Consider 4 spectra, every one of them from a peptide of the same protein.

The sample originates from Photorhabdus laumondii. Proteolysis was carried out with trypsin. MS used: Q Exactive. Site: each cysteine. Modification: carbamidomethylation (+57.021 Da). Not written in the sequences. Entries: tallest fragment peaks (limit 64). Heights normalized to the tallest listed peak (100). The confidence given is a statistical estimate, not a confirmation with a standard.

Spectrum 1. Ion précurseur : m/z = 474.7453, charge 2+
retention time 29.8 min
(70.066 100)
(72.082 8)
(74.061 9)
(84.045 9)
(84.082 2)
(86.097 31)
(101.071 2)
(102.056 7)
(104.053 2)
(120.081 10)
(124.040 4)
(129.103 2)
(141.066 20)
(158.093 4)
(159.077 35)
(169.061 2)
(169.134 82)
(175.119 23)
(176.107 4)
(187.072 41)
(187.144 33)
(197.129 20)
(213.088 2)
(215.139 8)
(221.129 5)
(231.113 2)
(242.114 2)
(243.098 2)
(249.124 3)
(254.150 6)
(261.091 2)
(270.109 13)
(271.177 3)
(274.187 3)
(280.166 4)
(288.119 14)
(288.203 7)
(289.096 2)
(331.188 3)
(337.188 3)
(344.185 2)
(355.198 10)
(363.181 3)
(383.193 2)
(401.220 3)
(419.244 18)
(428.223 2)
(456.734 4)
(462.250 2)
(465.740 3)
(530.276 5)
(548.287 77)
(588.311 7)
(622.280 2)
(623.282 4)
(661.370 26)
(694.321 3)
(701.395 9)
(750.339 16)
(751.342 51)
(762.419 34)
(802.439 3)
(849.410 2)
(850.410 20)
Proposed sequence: GETIEMLR
Conf.: 0.99
Close rivals: none
Peak assignments: 74.061 -> imm T, 84.045 -> imm E-H2O, 86.097 -> imm L/I, 102.056 -> imm E, 104.053 -> imm M, 158.093 -> y1-NH3, 159.077 -> a2, 169.061 -> b2-H2O, 175.119 -> y1, 187.072 -> b2, 187.144 -> internal TI-CO, 197.129 -> internal TI-H2O, 215.139 -> internal TI, 261.091 -> internal EM, 270.109 -> b3-H2O, 271.177 -> y2-NH3, 288.119 -> b3, 288.203 -> y2, 331.188 -> y5^2, 344.185 -> internal ETI, 383.193 -> b4-H2O, 419.244 -> y3, 465.740 -> parent-H2O^2, 530.276 -> y4-H2O, 548.287 -> y4, 661.370 -> y5, 762.419 -> y6

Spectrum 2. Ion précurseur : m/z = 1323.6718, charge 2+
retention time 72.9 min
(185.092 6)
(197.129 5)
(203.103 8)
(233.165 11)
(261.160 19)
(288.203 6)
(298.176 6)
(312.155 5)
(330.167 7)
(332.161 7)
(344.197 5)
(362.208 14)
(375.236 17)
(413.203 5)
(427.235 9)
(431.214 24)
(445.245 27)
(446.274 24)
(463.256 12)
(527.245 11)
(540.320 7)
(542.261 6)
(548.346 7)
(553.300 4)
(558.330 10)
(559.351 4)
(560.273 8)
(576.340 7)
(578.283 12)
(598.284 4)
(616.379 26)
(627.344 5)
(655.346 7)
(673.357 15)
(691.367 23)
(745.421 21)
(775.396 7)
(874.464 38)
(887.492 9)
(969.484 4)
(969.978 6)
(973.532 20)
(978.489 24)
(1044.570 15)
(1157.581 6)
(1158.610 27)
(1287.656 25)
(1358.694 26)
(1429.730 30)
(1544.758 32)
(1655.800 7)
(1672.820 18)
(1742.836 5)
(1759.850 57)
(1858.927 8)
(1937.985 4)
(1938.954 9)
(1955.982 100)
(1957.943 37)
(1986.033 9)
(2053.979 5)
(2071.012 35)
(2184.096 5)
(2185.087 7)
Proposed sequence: IFTTLDPVSQDAAENAVEEGIASLR
Conf.: 0.99
Close rivals: none
Peak assignments: 185.092 -> internal TT-H2O, 197.129 -> internal PV, 203.103 -> internal TT, 233.165 -> a2, 261.160 -> b2, 288.203 -> y2, 312.155 -> internal DPV, 330.167 -> internal TLD, 344.197 -> b3-H2O, 362.208 -> b3, 375.236 -> y3, 431.214 -> internal TTLD, 445.245 -> b4-H2O, 446.274 -> y4, 463.256 -> b4, 527.245 -> internal PVSQD, 548.346 -> a5, 558.330 -> b5-H2O, 576.340 -> b5, 598.284 -> internal PVSQDA, 616.379 -> y6, 673.357 -> b6-H2O, 691.367 -> b6, 745.421 -> y7, 874.464 -> y8, 887.492 -> b8, 969.484 -> y19-H2O^2, 969.978 -> y19-NH3^2, 973.532 -> y9, 978.489 -> y19^2, 1044.570 -> y10, 1158.610 -> y11, 1287.656 -> y12, 1358.694 -> y13, 1429.730 -> y14, 1544.758 -> y15, 1655.800 -> b16-H2O, 1672.820 -> y16, 1742.836 -> y17-NH3, 1759.850 -> y17, 1858.927 -> y18, 1938.954 -> y19-NH3, 1955.982 -> y19, 2053.979 -> y20-NH3, 2071.012 -> y20, 2184.096 -> y21, 2185.087 -> y21 13C

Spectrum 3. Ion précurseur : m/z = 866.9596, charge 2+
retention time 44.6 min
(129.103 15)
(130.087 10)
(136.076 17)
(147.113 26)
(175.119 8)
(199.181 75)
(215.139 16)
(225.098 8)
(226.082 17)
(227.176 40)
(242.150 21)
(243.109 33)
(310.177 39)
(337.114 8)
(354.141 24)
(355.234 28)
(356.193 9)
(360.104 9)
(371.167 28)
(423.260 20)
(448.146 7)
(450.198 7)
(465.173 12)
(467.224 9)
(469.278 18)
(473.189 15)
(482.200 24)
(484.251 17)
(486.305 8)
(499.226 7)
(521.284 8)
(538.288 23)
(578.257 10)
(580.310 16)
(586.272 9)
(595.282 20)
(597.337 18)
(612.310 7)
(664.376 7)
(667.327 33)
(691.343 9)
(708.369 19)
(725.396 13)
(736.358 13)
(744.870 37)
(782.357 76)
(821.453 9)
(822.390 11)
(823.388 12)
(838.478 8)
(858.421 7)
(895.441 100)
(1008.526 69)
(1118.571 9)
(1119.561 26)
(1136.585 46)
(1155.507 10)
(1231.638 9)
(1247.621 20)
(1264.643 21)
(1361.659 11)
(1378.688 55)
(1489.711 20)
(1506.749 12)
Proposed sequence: LLQNQQIIDEDLYK
Conf.: 0.99
Close rivals: none
Peak assignments: 129.103 -> y1-H2O, 130.087 -> y1-NH3, 136.076 -> imm Y, 147.113 -> y1, 199.181 -> a2, 227.176 -> b2, 242.150 -> internal LQ, 243.109 -> internal QN, 310.177 -> y2, 355.234 -> b3, 356.193 -> internal LQN, 360.104 -> internal DED, 371.167 -> internal QNQ, 423.260 -> y3, 469.278 -> b4, 473.189 -> internal IDED, 484.251 -> internal LQNQ, 499.226 -> internal QNQQ, 538.288 -> y4, 580.310 -> b5-NH3, 597.337 -> b5, 667.327 -> y5, 708.369 -> b6-NH3, 725.396 -> b6, 744.870 -> y12-H2O^2, 782.357 -> y6, 821.453 -> b7-NH3, 838.478 -> b7, 895.441 -> y7, 1008.526 -> y8, 1118.571 -> y9-H2O, 1119.561 -> y9-NH3, 1136.585 -> y9, 1247.621 -> y10-NH3, 1264.643 -> y10, 1361.659 -> y11-NH3, 1378.688 -> y11, 1489.711 -> y12-NH3, 1506.749 -> y12

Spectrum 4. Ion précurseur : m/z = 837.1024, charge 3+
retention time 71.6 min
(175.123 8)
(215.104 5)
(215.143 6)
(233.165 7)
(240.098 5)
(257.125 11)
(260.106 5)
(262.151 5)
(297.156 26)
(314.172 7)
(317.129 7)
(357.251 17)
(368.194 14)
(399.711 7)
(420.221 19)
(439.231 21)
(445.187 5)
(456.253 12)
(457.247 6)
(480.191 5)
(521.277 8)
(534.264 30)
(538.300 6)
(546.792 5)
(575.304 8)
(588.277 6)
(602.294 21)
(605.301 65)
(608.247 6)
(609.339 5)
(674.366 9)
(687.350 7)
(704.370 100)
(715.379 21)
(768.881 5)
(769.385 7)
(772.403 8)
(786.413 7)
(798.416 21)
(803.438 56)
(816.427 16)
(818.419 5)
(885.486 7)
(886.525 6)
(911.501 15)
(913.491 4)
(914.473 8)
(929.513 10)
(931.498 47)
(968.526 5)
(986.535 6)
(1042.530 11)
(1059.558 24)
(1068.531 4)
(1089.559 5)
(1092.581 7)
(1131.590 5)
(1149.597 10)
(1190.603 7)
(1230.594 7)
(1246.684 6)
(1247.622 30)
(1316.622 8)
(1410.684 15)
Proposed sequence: AVPAQAAYLTLYGMQQVVANGTSR
Conf.: 0.99
Close rivals: none
Peak assignments: 215.143 -> internal LT, 257.125 -> internal QQ, 260.106 -> internal MQ, 262.151 -> y2, 297.156 -> internal PAQ, 317.129 -> internal GMQ, 368.194 -> internal PAQA, 420.221 -> y4, 439.231 -> internal PAQAA, 445.187 -> internal GMQQ, 457.247 -> y9-H2O^2, 480.191 -> internal YGMQ, 521.277 -> b6-NH3, 534.264 -> y5, 538.300 -> b6, 588.277 -> y6-NH3, 602.294 -> internal PAQAAY, 605.301 -> y6, 609.339 -> b7, 687.350 -> y7-NH3, 704.370 -> y7, 772.403 -> b8, 786.413 -> y8-NH3, 803.438 -> y8, 885.486 -> b9, 913.491 -> y9-H2O, 914.473 -> y9-NH3, 931.498 -> y9, 968.526 -> b10-H2O, 986.535 -> b10, 1042.530 -> y10-NH3, 1059.558 -> y10, 1190.603 -> y11, 1230.594 -> y12-NH3, 1247.622 -> y12, 1410.684 -> y13

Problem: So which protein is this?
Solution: Penicillin-binding protein 1B (mrcB, A0A6L9JU33).

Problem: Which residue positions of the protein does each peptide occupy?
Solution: GETIEMLR (149-156), LLQNQQIIDEDLYK (379-392), IFTTLDPVSQDAAENAVEEGIASLR (438-462), AVPAQAAYLTLYGMQQVVANGTSR (659-682).

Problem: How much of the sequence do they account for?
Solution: Covered: 71 of 818 residues = 9%.